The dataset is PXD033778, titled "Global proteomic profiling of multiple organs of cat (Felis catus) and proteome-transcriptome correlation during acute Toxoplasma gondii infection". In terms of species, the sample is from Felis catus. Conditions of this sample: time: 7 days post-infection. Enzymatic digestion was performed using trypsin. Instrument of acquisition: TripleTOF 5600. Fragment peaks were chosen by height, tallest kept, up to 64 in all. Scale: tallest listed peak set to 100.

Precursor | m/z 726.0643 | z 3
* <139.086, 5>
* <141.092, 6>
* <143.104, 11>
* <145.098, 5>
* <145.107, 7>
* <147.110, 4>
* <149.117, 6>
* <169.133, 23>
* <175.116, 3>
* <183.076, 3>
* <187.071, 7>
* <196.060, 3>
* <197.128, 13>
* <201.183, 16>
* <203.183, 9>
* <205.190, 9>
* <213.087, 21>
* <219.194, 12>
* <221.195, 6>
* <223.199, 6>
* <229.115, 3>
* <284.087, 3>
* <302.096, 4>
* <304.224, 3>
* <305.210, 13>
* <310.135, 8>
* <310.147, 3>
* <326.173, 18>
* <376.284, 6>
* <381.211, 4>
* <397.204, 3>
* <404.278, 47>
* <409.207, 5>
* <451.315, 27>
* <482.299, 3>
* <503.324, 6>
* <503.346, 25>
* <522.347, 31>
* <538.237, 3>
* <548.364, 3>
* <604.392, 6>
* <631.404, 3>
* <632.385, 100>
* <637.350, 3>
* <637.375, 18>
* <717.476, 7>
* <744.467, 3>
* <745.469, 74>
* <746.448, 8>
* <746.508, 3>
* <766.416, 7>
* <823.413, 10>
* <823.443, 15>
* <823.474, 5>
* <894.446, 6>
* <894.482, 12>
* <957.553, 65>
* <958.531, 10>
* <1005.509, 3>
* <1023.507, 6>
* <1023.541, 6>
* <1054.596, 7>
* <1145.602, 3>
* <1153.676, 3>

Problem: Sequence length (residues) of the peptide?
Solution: It contains 15 residues.

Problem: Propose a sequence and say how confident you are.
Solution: [+304.2054]-VVEIPDPVEAGEDAK[+304.2054]
ID confidence: near certain
Next best: none

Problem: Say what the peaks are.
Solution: internal PV-CO 169.133 | internal GE 187.071 | internal PV 197.128 | internal PD 213.087 | internal VE 229.115 | internal GED-H2O 284.087 | internal GED 302.096 | tag ion 305.210 | internal PDP 310.135 | a1 376.284 | internal PVEA 397.204 | b1 404.278 | internal PDPV 409.207 | y1 451.315 | b2 503.346 | y2 522.347 | a3 604.392 | b3 632.385 | y3 637.375 | a4 717.476 | b4 745.469 | y4 766.416 | y5 823.443 | y6 894.482 | b6 957.553 | y7-H2O 1005.509 | y7 1023.541 | b7 1054.596 | b8 1153.676